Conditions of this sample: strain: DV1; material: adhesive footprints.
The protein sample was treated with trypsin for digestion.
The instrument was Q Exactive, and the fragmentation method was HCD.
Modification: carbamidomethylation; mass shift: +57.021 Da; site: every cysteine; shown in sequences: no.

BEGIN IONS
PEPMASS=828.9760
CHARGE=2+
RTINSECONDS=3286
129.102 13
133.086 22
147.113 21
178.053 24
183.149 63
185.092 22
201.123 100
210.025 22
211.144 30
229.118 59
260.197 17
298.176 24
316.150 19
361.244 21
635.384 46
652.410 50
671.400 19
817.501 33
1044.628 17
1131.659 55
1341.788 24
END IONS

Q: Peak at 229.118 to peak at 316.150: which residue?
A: The observed gap, 87.032, agrees with the residue mass of serine (S), 87.032.

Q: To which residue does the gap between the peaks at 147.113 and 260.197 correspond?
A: The spacing of 113.084 matches leucine or isoleucine (L/I), whose residue mass is 113.084.

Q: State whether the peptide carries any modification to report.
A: No, nothing to report.

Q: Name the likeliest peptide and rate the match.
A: DISPLSNLTELLTLK, very high

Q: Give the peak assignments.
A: 201.123 [a2] | 183.149 [internal PL-CO] | 229.118 [b2] | 1131.659 [y10] | 817.501 [y7] | 211.144 [internal PL] | 298.176 [internal ISP] | 1341.788 [y12] | 185.092 [internal SP] | 147.113 [y1] | 361.244 [y3] | 316.150 [b3] | 671.400 [y12++] | 1044.628 [y9] | 260.197 [y2] | 129.102 [y1-H2O]